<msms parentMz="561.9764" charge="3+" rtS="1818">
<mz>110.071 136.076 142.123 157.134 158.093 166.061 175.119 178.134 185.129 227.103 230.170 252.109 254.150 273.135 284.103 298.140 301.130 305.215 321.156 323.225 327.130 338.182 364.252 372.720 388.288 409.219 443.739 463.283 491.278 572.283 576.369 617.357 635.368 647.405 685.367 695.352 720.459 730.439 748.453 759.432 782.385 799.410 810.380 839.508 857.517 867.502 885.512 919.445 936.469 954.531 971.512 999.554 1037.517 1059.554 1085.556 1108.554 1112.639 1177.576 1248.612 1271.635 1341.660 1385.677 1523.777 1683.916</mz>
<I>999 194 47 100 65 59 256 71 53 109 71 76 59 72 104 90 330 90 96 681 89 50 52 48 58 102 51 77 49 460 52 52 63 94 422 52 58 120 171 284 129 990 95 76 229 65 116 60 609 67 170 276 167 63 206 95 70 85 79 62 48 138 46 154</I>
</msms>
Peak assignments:
y1 175.119
y2 338.182
y3 409.219
y4 572.283
y5 685.367
y6 799.410
y7 936.469
y8 1037.517
y9 1108.554
b3 576.369
b4 647.405
b5 748.453
b6 885.512
b7 999.554
b8 1112.639
y1-NH3 158.093
y2-NH3 321.156
y6-NH3 782.385
y7-NH3 919.445
y10-H2O 1177.576
y11-H2O 1248.612
b5-H2O 730.439
b6-H2O 867.502
b7-H2O++ 491.278
a5 720.459
a6 857.517
parent 1683.916
HN internal 252.109
imm(H) 110.071
imm(Y) 136.076
tag ion 305.215
Top hit: (+304.21)-IASATHNIYAYR, very high, 99%
PTMs: a TMTpro tag on the N-terminus; Chemical formula: C70[13C]7H119N19[15N]2O21; Monoisotopic mass: 1682.9065 Da; Mass error: +0.5 ppm; Explained intensity: 64%; Backbone bonds with an ion: 9 of 11; Neutral mass: 1682.907 Da

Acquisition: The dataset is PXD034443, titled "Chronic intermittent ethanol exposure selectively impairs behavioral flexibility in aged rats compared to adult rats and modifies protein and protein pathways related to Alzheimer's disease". Species: Rattus norvegicus. The sample: material: hippocampus; time: young adult (8 weeks old at start); tmt mix: ethanol gavage and water gavage rats; fraction: 11. The digesting enzyme was trypsin. The peptides were measured on Q Exactive HF.